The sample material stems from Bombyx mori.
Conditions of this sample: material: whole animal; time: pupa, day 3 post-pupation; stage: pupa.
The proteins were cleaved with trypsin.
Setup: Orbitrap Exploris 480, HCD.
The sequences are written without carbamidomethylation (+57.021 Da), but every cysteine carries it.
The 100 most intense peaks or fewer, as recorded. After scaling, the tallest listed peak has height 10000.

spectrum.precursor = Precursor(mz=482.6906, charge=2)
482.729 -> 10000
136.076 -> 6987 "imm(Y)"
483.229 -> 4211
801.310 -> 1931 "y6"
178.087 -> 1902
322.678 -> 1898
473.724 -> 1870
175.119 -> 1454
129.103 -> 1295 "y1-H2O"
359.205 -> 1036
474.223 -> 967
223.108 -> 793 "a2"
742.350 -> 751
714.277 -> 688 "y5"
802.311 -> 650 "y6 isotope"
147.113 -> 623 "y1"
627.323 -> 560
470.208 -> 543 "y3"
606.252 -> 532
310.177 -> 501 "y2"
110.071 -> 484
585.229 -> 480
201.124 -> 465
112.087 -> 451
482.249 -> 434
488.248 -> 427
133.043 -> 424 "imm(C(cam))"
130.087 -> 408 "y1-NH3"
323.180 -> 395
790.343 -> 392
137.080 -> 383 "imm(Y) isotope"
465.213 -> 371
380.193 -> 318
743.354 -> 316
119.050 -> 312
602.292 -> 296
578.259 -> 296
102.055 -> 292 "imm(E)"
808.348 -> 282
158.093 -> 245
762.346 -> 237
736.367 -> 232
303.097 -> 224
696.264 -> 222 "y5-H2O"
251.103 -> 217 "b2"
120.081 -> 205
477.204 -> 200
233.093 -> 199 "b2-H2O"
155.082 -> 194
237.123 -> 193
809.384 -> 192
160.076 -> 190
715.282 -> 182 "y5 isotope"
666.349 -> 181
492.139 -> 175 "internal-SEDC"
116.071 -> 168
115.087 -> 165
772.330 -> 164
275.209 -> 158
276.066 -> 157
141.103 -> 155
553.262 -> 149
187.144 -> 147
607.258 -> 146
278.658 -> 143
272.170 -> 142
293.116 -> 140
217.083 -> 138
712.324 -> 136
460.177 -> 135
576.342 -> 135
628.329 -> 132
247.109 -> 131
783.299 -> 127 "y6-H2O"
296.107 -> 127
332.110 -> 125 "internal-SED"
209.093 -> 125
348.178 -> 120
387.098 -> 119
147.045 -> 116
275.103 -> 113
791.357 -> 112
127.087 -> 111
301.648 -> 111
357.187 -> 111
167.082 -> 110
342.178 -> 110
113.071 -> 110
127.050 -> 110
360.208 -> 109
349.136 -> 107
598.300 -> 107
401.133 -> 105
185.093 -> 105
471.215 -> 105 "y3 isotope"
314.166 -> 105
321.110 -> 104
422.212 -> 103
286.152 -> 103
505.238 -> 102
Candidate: YSEDCYK (99%)
Modified residues: only the fixed ones; Molecular formula: C41H57N9O16S; Monoisotopic mass: 963.3644 Da; Intensity explained: 30%; Neutral mass: 963.367 Da